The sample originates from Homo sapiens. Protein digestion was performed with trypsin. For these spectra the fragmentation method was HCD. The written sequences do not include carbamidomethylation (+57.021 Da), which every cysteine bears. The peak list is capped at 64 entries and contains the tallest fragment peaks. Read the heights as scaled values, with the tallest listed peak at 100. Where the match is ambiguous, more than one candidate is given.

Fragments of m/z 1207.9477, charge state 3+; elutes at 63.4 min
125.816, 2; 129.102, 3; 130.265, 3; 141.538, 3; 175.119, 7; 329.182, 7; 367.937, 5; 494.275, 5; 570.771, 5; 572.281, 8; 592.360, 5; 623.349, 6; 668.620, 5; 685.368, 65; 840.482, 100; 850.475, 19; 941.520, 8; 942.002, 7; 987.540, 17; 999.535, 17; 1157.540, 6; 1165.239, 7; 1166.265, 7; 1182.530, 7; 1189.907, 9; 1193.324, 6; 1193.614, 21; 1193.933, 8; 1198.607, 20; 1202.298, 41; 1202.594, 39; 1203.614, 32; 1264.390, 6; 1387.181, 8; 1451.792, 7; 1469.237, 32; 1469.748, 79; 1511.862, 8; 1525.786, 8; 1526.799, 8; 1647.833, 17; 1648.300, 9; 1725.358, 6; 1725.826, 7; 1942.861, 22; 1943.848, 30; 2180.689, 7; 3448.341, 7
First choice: KAEGWLPLSGGQGQSEDSDPLLQQIHNITSFIR [very likely, 90%]
Mods: none
Elemental formula: C159H249N45O52
Calculated monoisotopic mass: 3620.8223 Da
Share of listed intensity explained: 51%
Taxon: Homo sapiens
Neutral mass: 3620.821 Da
Order not fixed by the main ion series: K1-E3, G4-W5, P7-D17, S18-D19, P20-I25, N27-I28, T29-I32
What each peak is:
125.816, 2 ?; 129.102, 3 ?; 130.265, 3 ?; 141.538, 3 ?; 175.119, 7 y1; 329.182, 7 b3; 367.937, 5 ?; 494.275, 5 y8 2+; 570.771, 5 ?; 572.281, 8 b5; 592.360, 5 ?; 623.349, 6 y5; 668.620, 5 ?; 685.368, 65 b6; 840.482, 100 y14 2+; 850.475, 19 y7; 941.520, 8 y16 2+; 942.002, 7 ?; 987.540, 17 y8; 999.535, 17 ?; 1157.540, 6 ?; 1165.239, 7 ?; 1166.265, 7 ?; 1182.530, 7 ?; 1189.907, 9 ?; 1193.324, 6 ?; 1193.614, 21 ?; 1193.933, 8 ?; 1198.607, 20 ?; 1202.298, 41 ?; 1202.594, 39 ?; 1203.614, 32 ?; 1264.390, 6 ?; 1387.181, 8 ?; 1451.792, 7 y12-H2O; 1469.237, 32 y27 2+; 1469.748, 79 y27 2+ isotope; 1511.862, 8 ?; 1525.786, 8 y28 2+; 1526.799, 8 ?; 1647.833, 17 ?; 1648.300, 9 ?; 1725.358, 6 ?; 1725.826, 7 ?; 1942.861, 22 b19; 1943.848, 30 ?; 2180.689, 7 ?; 3448.341, 7 ?